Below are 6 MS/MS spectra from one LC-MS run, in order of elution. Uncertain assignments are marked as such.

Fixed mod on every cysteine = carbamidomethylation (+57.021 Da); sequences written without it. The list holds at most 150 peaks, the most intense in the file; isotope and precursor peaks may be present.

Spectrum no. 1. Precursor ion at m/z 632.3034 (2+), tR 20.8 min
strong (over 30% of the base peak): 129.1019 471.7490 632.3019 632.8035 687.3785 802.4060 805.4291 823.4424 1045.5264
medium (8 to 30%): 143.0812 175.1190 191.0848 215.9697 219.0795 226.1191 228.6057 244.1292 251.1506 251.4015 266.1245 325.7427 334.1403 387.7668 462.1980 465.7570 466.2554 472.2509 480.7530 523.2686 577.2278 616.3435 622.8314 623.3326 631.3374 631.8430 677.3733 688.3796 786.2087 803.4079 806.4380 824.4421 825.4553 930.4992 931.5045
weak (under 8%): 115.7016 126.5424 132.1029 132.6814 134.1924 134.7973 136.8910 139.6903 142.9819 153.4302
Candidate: SMDKDAAEQIR (very high)
Modified residues: none
Mass error: -0.2 ppm
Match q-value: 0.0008
Taxon: Flavobacterium johnsoniae
Peptide ends: one end was not made by the enzyme
Interpreted peaks: y(7) = 802.4060; precursor++ = 632.3019; precursor++ M+1 = 632.8035; y(9) = 1045.5264; y(6) = 687.3785; y(7) M+1 = 803.4079; a(2) = 191.0848; y(5) = 616.3435; y(8)++ = 465.7570; y(9)++ = 523.2686; b(5) = 577.2278; AA internal = 143.0812; DK internal = 244.1292; y(8) = 930.4992; y(8) M+1 = 931.5045; y(1) = 175.1190; b(2) = 219.0795; b(4) = 462.1980; y(8)++ M+1 = 466.2554; y(6) M+1 = 688.3796

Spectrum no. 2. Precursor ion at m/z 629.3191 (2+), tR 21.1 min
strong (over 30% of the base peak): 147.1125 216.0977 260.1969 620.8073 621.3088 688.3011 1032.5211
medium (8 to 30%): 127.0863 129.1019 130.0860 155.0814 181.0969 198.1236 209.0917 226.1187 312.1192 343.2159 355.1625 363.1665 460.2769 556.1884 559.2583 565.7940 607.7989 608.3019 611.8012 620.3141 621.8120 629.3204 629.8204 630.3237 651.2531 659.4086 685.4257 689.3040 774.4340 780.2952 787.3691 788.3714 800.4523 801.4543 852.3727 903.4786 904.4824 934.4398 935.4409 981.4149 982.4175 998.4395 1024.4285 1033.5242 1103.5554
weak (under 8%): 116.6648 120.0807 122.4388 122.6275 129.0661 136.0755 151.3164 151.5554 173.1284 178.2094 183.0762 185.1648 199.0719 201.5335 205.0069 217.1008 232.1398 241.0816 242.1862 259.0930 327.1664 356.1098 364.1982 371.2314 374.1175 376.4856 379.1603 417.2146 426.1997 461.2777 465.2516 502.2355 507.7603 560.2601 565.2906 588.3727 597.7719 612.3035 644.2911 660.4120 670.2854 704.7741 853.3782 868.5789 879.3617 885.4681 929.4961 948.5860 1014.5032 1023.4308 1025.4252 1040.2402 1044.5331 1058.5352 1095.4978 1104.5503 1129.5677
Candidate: [Delta:H(2)C(2)]-QAEEDAKAELK (high)
Modified residues: an acetaldehyde adduct on the N-terminus
Mass error: -1.0 ppm
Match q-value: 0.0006
Taxon: Flavobacterium johnsoniae
Interpreted peaks: precursor-NH3++ = 620.8073; precursor-NH3++ M+1 = 621.3088; y(9) = 1032.5211; y(2) = 260.1969; y(1) = 147.1125; b(2) = 226.1187; precursor++ = 629.3204; y(8) = 903.4786; a(2) = 198.1236; y(1)-H2O = 129.1019; y(9) M+1 = 1033.5242; b(9)-NH3 = 981.4149; y(7) = 774.4340; y(4) = 460.2769; precursor-H2O++ = 620.3141; y(1)-NH3 = 130.0860; precursor++ M+1 = 629.8204; y(6) = 659.4086; a(1) = 127.0863; b(8)-NH3 = 852.3727; b(2)-NH3 = 209.0917; precursor-NH3++ M+2 = 621.8120; y(8) M+1 = 904.4824; precursor++ M+2 = 630.3237; b(1) = 155.0814; b(3) = 355.1625; b(9)-NH3 M+1 = 982.4175; b(9) = 998.4395; y(10) = 1103.5554; EED-H2O internal = 356.1098; y(9)-H2O++ = 507.7603; y(2)-H2O = 242.1862; b(8)-NH3 M+1 = 853.3782; y(5) = 588.3727; a(3) = 327.1664; y(6) M+1 = 660.4120; y(10) M+1 = 1104.5503; EE-H2O internal = 241.0816; y(9)-H2O = 1014.5032; EE internal = 259.0930; y(8)-H2O = 885.4681; y(4) M+1 = 461.2777; b(8)-H2O++ = 426.1997; EED internal = 374.1175; y(3)-H2O = 371.2314

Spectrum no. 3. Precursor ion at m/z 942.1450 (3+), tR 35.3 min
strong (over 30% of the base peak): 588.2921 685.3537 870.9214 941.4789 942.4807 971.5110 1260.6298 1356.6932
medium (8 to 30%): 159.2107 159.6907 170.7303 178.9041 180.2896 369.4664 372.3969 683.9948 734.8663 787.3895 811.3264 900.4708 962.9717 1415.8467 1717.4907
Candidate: GILSTHLHSEGQHAEE[Methyl]LALQAPGMGAR (very low); GILSTHLHSEGQHAE[Methyl]ELALQAPGMGAR (very low)
The fragments leave the site open.
Interpreted peaks, assuming the first: y(13) = 1356.6932; y(10) = 971.5110; b(16)++ = 870.9214; y(6) = 588.2921; b(12) = 1260.6298; y(9) = 900.4708; b(18)++ = 962.9717; y(8) = 787.3895; b(14)++ = 734.8663

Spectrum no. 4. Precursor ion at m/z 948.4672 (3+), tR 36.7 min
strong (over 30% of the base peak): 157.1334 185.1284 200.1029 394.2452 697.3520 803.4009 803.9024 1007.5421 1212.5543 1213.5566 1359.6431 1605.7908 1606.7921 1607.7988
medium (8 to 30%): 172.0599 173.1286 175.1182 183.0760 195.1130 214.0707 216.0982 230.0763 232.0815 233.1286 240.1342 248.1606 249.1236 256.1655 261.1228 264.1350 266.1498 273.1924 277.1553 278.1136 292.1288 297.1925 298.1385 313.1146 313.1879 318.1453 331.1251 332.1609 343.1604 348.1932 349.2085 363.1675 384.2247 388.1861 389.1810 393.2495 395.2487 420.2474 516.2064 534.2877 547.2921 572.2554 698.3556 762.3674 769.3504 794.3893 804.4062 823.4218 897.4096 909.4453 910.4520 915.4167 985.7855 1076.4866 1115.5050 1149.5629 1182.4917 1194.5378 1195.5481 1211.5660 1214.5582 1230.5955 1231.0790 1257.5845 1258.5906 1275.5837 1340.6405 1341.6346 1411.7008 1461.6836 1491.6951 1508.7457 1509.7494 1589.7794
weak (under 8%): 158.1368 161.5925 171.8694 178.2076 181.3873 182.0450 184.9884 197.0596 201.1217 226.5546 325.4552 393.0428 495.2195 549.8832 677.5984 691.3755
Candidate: ALAQYLDNTFTPPAKPAEW[Dioxidation]YNATTK (high)
Modified residues: dioxidation on W19
Mass error: -0.6 ppm
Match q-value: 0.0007
Taxon: Flavobacterium johnsoniae
Interpreted peaks: y(10) = 1212.5543; PPAK internal = 394.2452; b(2) = 185.1284; a(2) = 157.1334; y(14) M+1 = 1606.7921; y(14)++ = 803.4009; y(14) = 1605.7908; y(10) M+1 = 1213.5566; y(14)++ M+1 = 803.9024; y(6) = 697.3520; y(14) M+2 = 1607.7988; y(10) M+2 = 1214.5582; y(13) M+1 = 1509.7494; b(3) = 256.1655; y(14)++ M+2 = 804.4062; AQY internal = 363.1675; PPAK internal M+1 = 395.2487; PAK internal = 297.1925; y(13) = 1508.7457; DNT-H2O internal = 313.1146; y(11) = 1340.6405; y(2) = 248.1606; DNT internal = 331.1251; y(3) = 349.2085; LAQ internal = 313.1879; y(21)++ = 1230.5955; b(5) = 547.2921; PPA internal = 266.1498; b(4) = 384.2247; y(7) = 915.4167; PAEW[Dioxidation] internal = 516.2064; y(4) = 420.2474; y(6) M+1 = 698.3556; y(11) M+1 = 1341.6346; y(7)-H2O = 897.4096; y(5) = 534.2877; y(14)-H2O++ = 794.3893; y(9) = 1115.5050; PAE internal = 298.1385; NATT internal = 388.1861; y(12) = 1411.7008; y(10)-H2O = 1194.5378; LDN internal = 343.1604; a(2) M+1 = 158.1368

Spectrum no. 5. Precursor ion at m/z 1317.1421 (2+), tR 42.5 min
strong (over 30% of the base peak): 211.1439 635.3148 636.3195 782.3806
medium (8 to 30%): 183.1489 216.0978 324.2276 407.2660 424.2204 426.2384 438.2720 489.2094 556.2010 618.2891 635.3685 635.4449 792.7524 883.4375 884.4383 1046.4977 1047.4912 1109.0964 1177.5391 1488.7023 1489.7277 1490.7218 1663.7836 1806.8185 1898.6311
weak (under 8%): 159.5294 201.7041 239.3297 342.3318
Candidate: NTPLLTTTESSPTLMYTFPNNYK (high)
Modified residues: none
Mass error: -1.3 ppm
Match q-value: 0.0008
Taxon: Flavobacterium johnsoniae
Peptide ends: one end was not made by the enzyme
Interpreted peaks: y(5) = 635.3148; y(6) = 782.3806; PL internal = 211.1439; y(5) M+1 = 636.3195; PL-CO internal = 183.1489; PNNY internal = 489.2094; y(5)-NH3 = 618.2891; y(7) = 883.4375; y(12) = 1488.7023; PLL internal = 324.2276; y(8) = 1046.4977; y(3) = 424.2204; b(2) = 216.0978; y(7) M+1 = 884.4383; y(9) = 1177.5391; b(4) = 426.2384

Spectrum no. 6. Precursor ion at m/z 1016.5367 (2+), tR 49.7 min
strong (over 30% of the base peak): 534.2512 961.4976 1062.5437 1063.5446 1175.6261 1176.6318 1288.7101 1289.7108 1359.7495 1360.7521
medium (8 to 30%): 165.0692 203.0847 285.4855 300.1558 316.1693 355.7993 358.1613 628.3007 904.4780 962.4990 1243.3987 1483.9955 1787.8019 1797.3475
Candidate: AMLEDIAILTGGTVISE[Methyl]ER (low); AMLEDIAILTGGTVISEE[Methyl]R (low)
The fragments leave the site open.
Taxon: Flavobacterium johnsoniae
Interpreted peaks, assuming the first: y(11) = 1175.6261; y(10) = 1062.5437; y(13) = 1359.7495; y(13) M+1 = 1360.7521; y(9) = 961.4976; y(11) M+1 = 1176.6318; y(10) M+1 = 1063.5446; y(12) M+1 = 1289.7108; y(4) = 534.2512; y(12) = 1288.7101; b(2) = 203.0847; LED internal = 358.1613; b(3) = 316.1693; y(9) M+1 = 962.4990; y(8) = 904.4780; DIA internal = 300.1558

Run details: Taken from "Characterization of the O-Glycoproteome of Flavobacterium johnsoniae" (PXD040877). Sample origin: Flavobacterium johnsoniae UW101. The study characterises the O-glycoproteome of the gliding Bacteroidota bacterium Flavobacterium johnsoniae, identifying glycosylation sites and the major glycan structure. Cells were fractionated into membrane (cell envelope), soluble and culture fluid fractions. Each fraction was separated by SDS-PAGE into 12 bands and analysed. Experimental condition: strain: UW101; extract: SDS-PAGE gel bands, trypsin digest. The protein sample was treated with trypsin for digestion. Spectra from Orbitrap Fusion Lumos.